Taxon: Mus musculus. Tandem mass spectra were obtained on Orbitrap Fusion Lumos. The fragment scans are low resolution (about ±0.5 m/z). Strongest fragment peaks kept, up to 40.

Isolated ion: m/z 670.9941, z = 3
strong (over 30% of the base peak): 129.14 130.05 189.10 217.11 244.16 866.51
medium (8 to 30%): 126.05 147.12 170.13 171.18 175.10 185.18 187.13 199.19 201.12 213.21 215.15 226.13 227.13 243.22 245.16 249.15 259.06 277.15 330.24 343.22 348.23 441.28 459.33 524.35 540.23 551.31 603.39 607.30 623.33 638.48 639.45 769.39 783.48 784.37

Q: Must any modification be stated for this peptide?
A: Yes. To report: phosphorylation on T10.

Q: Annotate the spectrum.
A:
147.12 → y1 +K
244.16 → y2 +P
343.22 → y3 +V
783.48 → y7
603.39 → y10^2+ +LKT(+79.97)
217.11 → b2 +SE
330.24 → b3 +L
459.33 → b4 +E
524.35 → b9^2+
129.14 → y1-H2O
226.13 → y2-H2O
866.51 → y8-H3PO4
199.19 → b2-H2O
189.10 → a2
441.28 → y4-NH3 or b4-H2O
638.48 → prec-H3PO4^3+
784.37 → y7 iso1

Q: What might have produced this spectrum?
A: SELEFEALKT(+79.97)PDLDVPK [99%]

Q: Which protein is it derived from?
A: WD repeat-containing protein 44 (Wdr44, Q6NVE8), residues 264 to 280.

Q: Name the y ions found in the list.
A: y1, y2, y3, y7 and y10.

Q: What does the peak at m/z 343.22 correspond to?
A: m/z 343.22 is labelled y3, which refers to the last 3 residues (VPK), charge 1+.